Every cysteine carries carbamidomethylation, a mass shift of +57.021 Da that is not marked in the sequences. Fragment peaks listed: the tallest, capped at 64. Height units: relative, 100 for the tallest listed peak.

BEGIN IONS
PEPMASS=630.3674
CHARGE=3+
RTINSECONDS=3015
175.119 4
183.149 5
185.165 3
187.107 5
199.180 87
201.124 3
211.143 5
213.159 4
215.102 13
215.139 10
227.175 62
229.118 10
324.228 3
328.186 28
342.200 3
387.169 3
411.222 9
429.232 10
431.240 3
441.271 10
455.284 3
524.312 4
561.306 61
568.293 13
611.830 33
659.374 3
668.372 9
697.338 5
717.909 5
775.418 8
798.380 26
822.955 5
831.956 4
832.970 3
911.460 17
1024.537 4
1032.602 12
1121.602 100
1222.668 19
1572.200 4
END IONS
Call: ILIDVLTPIITEHQQR, probability 0.99
Chemical formula: C85H145N23O25
Theoretical neutral mass: 1888.0782 Da
Cleavages seen: 13 of 15
Taxon: Nezara viridula
Ion assignments: 175.119 [y1]; 183.149 [internal PI-CO]; 185.165 [internal VL-CO]; 187.107 [internal DV-CO]; 199.180 [a2]; 201.124 [internal ID-CO]; 211.143 [internal PI]; 213.159 [internal VL]; 215.102 [internal DV]; 215.139 [internal LT]; 227.175 [b2]; 229.118 [internal ID]; 324.228 [internal PII]; 328.186 [internal IDV]; 342.200 [internal LID]; 429.232 [internal DVLT]; 431.240 [y3]; 441.271 [internal LIDV]; 455.284 [b4]; 561.306 [y9++]; 568.293 [y4]; 611.830 [y10++]; 659.374 [y11-H2O++]; 668.372 [y11++]; 697.338 [y5]; 717.909 [y12++]; 775.418 [y13++]; 798.380 [y6]; 822.955 [y14-H2O++]; 831.956 [y14++]; 911.460 [y7]; 1024.537 [y8]; 1121.602 [y9]; 1222.668 [y10]

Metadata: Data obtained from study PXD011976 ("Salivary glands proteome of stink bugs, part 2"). organism=Nezara viridula. The digest was prepared with trypsin. Recorded on Q Exactive Plus.